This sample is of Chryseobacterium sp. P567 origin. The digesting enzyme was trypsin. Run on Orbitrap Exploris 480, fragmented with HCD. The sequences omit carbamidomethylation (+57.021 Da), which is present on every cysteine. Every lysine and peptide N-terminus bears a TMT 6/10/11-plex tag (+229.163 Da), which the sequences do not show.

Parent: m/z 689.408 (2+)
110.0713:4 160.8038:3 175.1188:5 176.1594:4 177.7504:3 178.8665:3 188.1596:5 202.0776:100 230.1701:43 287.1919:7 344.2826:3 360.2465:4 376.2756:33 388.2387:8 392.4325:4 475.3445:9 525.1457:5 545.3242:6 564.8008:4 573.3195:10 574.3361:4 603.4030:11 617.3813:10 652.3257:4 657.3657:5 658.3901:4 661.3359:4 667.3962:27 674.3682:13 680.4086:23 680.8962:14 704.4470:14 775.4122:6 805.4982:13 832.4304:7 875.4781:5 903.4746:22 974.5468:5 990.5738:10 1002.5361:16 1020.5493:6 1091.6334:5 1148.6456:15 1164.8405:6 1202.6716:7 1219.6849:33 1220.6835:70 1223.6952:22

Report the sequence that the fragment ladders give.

The precursor sits at m/z 689.408 with charge 2+, so the neutral mass is 1376.801 Da.

y fragments, read from the C-terminus, starting with one water and one proton (19.018):
y1 376.2756: +357.2578 = K(+229.16)
y2 475.3445: +99.0689 = V
y? 603.4030: +128.0585 = a gap consistent with Q, or A + G
y? 704.4470: +101.0440 = T
y? 805.4982: +101.0512 = T
y? 990.5738: +185.0756 = a gap consistent with A + N, or G + Q
y? 1091.6334: +101.0596 = T
Final y -> MH+: 286.18 = G with the terminal +229.16

b ladder, read from the N-terminal end, beginning with a proton (1.007):
b1 287.1919: +286.1846 = G with the terminal +229.16
b2 388.2387: +101.0468 = T
b4 573.3195: +185.0808 = a gap consistent with A + N, or G + Q
b5 674.3682: +101.0487 = T
b6 775.4122: +101.0440 = T
b7 832.4304: +57.0182 = G
b8 903.4746: +71.0442 = A
b9 1002.5361: +99.0615 = V
From the end of the b ladder to the whole peptide (MH+, less water): 357.26 = K(+229.16)

Partial sequence: GT[185.0808 Da]TTGAVK.

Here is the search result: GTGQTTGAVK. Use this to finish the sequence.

GQ weighs 185.080, for the gap of 185.0808.
Peptide mass: 1376.803 Da (calculated).

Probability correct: 99%
Ion assignments:
* 376.28 = y(1)
* 475.34 = y(2)
* 603.40 = y(4)
* 704.45 = y(5)
* 805.50 = y(6)
* 990.57 = y(8)
* 1091.63 = y(9)
* 287.19 = b(1)
* 388.24 = b(2)
* 573.32 = b(4)
* 674.37 = b(5)
* 775.41 = b(6)
* 832.43 = b(7)
* 903.47 = b(8)
* 1002.54 = b(9)
* 360.25 = a(2)
* 545.32 = a(4)
* 875.48 = a(8)
* 974.55 = a(9)
* 680.41 = parent-H2O++
* 680.90 = parent-NH3++
* 230.17 = cleaved tag